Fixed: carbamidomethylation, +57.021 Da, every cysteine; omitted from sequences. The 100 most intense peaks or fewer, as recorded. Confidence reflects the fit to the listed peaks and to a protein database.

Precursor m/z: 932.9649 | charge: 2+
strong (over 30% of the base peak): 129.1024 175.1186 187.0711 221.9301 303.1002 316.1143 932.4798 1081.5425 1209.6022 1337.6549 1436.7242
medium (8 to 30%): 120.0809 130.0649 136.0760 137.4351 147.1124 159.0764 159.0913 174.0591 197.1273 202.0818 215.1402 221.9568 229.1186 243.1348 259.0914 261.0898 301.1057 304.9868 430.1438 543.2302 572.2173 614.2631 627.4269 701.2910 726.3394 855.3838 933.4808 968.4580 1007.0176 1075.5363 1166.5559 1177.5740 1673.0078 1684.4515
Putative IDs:
* GEEIVQQLIEN[Deamidated]STTFR	good, 85%
Precursor error: -3.3 ppm | Matched intensity: 46% | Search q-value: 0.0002 | Organism: Mus musculus | Neutral mass: 1863.915 Da | Order taken from the database: G1-E2, N11-F15
Annotation: 316.1143 = b3 | 1436.7242 = y12 | 187.0711 = b2 | 1337.6549 = y11 | 1081.5425 = y9 | 1209.6022 = y10 | 175.1186 = y1 | 855.3838 = y7 | 968.4580 = y8 | 159.0764 = a2 | 259.0914 = internal EE | 120.0809 = imm. F | 726.3394 = y6 | 243.1348 = internal EI

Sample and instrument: The biological source of the sample is Mus musculus. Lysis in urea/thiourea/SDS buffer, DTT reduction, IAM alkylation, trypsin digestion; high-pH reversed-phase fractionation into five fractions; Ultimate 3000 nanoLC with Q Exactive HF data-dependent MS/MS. Sample details: material: male germ cells; time: round spermatids; fraction: fraction 1. Enzyme: trypsin. Acquisition details: instrument Q Exactive HF, fragmentation HCD.